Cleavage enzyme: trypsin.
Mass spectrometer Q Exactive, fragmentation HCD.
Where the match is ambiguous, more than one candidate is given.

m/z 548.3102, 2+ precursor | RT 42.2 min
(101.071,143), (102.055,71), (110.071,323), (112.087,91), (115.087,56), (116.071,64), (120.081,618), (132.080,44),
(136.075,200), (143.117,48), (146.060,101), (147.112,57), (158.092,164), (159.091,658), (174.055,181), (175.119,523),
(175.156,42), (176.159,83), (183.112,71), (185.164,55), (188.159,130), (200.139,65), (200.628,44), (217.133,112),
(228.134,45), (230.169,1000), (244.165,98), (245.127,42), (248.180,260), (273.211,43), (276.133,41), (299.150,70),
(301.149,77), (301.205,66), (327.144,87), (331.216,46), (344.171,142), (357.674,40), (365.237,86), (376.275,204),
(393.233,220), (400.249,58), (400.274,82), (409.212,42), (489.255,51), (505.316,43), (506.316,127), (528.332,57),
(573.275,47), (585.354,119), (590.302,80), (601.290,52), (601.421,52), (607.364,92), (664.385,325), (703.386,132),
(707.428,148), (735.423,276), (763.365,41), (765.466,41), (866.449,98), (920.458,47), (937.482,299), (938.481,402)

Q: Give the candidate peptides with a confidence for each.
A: (tmt)-YLTGAWR
Chance of being right: 99%
Other possibilities: none in contention

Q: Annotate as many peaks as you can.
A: 175.119 y1+, 489.255 y4+, 590.302 y5+, 703.386 y6+, 393.233 b1+, 506.316 b2+, 607.364 b3+, 664.385 b4+, 735.423 b5+, 158.092 y1-NH3+, 344.171 y2-NH3+, 573.275 y5-NH3+, 365.237 a1+, 707.428 a5+, 112.087 Imm-R-NH3, 136.075 Imm-Y, 159.091 Imm-W, 230.169 tag ion

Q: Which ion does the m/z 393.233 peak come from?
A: m/z 393.233 corresponds to b1+, i.e. the first residue (Y), charge 1+.

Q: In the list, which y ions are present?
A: y1, y4, y5 and y6.